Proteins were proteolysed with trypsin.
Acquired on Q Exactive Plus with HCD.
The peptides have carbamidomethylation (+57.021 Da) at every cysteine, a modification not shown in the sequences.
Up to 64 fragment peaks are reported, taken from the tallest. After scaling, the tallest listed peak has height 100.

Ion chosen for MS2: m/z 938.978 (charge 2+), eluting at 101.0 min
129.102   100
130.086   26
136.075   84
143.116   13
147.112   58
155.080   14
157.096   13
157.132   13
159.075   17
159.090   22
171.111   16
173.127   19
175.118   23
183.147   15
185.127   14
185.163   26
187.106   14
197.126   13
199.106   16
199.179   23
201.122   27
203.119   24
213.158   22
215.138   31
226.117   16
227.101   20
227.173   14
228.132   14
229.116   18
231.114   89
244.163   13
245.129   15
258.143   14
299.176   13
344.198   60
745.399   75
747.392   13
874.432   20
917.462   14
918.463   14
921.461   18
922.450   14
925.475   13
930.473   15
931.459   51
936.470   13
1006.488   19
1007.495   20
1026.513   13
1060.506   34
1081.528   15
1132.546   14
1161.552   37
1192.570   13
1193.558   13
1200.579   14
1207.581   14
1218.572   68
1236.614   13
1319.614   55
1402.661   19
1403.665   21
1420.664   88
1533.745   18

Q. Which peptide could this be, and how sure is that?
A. {"VMLITTGTQ(deam)GEPMAALSR": "99%"}

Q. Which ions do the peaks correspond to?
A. 157.132 is internal-AL-CO; 159.075 is internal-TG; 173.127 is internal-LS-CO; 175.118 is y1+; 185.127 is internal-AL; 197.126 is internal-IT-H2O; 199.106 is internal-EP-CO; 199.179 is internal-LI-CO; 201.122 is internal-LS; 203.119 is a2+; 215.138 is internal-IT; 227.101 is internal-EP; 227.173 is internal-LI; 231.114 is b2+; 245.129 is internal-ML; 344.198 is b3+; 745.399 is y7+; 874.432 is y8+; 931.459 is y9+; 1060.506 is y10+; 1132.546 is b11+; 1161.552 is y11+; 1218.572 is y12+; 1319.614 is y13+; 1402.661 is y14-H2O+; 1403.665 is y14-H2O+ iso1; 1420.664 is y14+; 1533.745 is y15+

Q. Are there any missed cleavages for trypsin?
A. There are none.

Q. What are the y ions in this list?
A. y1, y7, y8, y9, y10, y11, y12, y13, y14 and y15.